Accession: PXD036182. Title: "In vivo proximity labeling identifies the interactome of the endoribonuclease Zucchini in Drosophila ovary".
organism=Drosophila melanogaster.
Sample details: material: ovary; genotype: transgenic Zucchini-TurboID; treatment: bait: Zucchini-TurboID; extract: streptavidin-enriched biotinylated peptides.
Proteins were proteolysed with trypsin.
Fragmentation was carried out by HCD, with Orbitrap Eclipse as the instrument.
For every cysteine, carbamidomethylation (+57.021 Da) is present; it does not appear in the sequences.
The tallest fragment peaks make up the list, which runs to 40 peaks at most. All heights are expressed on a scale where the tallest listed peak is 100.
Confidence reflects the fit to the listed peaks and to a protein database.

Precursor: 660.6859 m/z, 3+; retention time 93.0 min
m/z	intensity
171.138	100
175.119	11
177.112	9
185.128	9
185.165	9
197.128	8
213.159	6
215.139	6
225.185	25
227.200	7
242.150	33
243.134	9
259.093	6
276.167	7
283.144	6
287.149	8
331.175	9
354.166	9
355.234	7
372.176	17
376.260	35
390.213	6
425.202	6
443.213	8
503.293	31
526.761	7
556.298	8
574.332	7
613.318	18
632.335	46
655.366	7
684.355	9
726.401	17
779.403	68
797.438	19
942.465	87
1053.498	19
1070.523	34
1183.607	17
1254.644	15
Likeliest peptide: AAVIEELALQYFENLTR
Posterior probability: 99%
Chemical formula: C90H142N22O28; Monoisotopic mass: 1979.0364 Da; Matched intensity: 68%; Bond coverage: 12 of 16; Protein match: N(Alpha)-acetyltransferase 15/16, isoform A (Naa15-16, Q9VWI2); Position in protein: 339-355; Taxon: Drosophila melanogaster; Order not fixed by the main ion series: A1-V3, N14-L15
What each peak is:
ion	m/z
y1	175.12
y2	276.17
y4	503.29
y5	632.34
y6	779.40
y7	942.47
y8	1070.52
y9	1183.61
y10	1254.64
b3	242.15
b4	355.23
b6	613.32
b7	726.40
b8	797.44
y8-NH3	1053.50
y8-H2O++	526.76
int LA	185.13
int VI-CO	185.17
int LT-H2O	197.13
int VI	213.16
int LT	215.14
int IE	243.13
int EE	259.09
int IEE-H2O	354.17
int IEE	372.18
int EELA	443.21